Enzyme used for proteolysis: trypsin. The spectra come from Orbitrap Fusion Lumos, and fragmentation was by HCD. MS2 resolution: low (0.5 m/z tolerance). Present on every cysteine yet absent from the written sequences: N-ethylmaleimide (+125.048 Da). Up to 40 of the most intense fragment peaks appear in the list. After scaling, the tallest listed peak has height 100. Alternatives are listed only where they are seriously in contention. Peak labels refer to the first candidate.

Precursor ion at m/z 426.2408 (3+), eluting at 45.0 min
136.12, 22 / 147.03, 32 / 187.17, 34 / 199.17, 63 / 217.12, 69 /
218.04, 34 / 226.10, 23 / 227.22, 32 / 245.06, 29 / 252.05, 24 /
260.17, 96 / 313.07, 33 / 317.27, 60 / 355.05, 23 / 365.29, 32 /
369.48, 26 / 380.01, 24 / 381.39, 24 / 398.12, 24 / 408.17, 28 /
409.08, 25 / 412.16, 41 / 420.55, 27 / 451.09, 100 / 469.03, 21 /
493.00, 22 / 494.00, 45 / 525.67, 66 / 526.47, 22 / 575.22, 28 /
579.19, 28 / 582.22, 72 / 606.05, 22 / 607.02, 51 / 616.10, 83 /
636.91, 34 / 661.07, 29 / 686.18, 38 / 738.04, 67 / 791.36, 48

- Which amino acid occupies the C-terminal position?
  Lysine (K)

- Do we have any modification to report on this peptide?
  No.

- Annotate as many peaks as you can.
  136.12 (imm Y), 147.03 (y(1)), 226.10 (b(3)++), 260.17 (y(2)), 365.29 (y(6)++), 420.55 (precursor-H2O+++), 451.09 (b(3)), 616.10 (y(5)), 661.07 (b(5))

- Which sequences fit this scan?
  {"YRMPIEQVIK": "fairly confident, 95%"}

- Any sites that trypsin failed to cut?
  Total missed: 1 (after R2).

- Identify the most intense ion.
  m/z 451.09 represents b(3), namely the first 3 residues (YRM), charge 1+.

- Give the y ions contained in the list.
  y1, y2, y5 and y6.